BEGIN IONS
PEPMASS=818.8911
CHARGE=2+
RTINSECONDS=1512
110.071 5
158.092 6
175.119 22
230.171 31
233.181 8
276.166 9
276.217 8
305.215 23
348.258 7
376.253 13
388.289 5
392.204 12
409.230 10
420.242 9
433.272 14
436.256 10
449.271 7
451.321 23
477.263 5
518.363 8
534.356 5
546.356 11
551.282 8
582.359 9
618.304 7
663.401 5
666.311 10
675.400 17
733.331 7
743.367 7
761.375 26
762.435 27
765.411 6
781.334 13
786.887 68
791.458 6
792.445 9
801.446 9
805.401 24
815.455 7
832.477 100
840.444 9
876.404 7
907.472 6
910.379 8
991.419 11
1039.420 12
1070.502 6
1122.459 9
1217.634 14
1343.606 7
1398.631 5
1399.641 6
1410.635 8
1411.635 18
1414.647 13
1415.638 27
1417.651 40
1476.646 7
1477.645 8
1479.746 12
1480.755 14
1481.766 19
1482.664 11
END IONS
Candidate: [TMTpro]-MDDDEEM[Oxidation]K[TMTpro]
Match confidence: 0.90
Precursor mass error: +3.6 ppm
Identified fragments:
y1	451.321
b1	436.256
b2	551.282
b3	666.311
b4	781.334
b5	910.379
b6	1039.420
y2-CH4SO	534.356
y3-CH4SO	663.401
y4-CH4SO	792.445
y5-CH4SO	907.472
b7-CH4SO	1122.459
parent-CH4SO^2	786.887
tag ion	305.215

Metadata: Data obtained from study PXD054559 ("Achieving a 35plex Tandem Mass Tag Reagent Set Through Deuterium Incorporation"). Species: Homo sapiens. Cleaved with trypsin. Ions fragmented via HCD.